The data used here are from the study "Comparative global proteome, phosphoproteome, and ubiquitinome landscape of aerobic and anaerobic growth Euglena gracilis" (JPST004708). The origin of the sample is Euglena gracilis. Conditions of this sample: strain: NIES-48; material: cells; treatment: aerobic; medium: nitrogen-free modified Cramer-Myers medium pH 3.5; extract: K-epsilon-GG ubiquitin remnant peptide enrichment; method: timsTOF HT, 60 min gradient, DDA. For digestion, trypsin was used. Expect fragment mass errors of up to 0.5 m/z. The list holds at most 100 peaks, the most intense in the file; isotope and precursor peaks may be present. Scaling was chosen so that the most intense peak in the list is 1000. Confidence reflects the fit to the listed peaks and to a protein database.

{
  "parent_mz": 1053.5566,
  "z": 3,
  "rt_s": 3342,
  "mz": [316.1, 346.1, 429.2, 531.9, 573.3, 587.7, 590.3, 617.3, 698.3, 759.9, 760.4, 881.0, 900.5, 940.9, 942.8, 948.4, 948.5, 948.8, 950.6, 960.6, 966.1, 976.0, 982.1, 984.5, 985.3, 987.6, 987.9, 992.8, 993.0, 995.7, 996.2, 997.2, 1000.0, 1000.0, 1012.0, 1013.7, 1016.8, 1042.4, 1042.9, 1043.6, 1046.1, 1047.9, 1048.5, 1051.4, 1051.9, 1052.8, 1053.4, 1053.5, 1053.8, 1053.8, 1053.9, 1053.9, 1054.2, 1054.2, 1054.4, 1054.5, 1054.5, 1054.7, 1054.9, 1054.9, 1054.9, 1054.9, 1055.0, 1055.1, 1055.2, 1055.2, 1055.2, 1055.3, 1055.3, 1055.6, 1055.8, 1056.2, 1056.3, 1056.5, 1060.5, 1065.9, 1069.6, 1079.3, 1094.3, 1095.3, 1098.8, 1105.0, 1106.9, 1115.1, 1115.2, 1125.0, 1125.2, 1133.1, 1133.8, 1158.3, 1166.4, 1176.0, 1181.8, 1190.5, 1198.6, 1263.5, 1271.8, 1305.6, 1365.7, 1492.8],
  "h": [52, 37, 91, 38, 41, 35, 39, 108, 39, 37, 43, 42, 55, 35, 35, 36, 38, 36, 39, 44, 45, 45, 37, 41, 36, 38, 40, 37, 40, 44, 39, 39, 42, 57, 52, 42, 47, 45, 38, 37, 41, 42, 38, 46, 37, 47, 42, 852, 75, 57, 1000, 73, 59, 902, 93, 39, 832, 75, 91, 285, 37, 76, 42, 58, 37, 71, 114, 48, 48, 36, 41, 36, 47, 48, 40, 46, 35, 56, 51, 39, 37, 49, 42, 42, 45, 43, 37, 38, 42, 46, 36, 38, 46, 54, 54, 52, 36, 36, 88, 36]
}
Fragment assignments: y14++ = 759.9, y23++ = 1271.8, y25++ +GM = 1365.7, b3 +LAM = 316.1, b4 +I = 429.2, b6 +GM = 617.3, b22++ = 1133.1, b28++ = 1492.8
Hits:
#1 LAMIGMFGLEVQNHVTAQGPVANLIEHLR: 98%
PTMs: none
Precursor mass error: -1.6 ppm
Intensity explained: 6%
Bonds covered: 6 of 28
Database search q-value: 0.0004
Precursor neutral mass: 3157.648 Da
Order taken from the database: L1-M3, G5-M6, F7-V15, T16-A22, N23-L28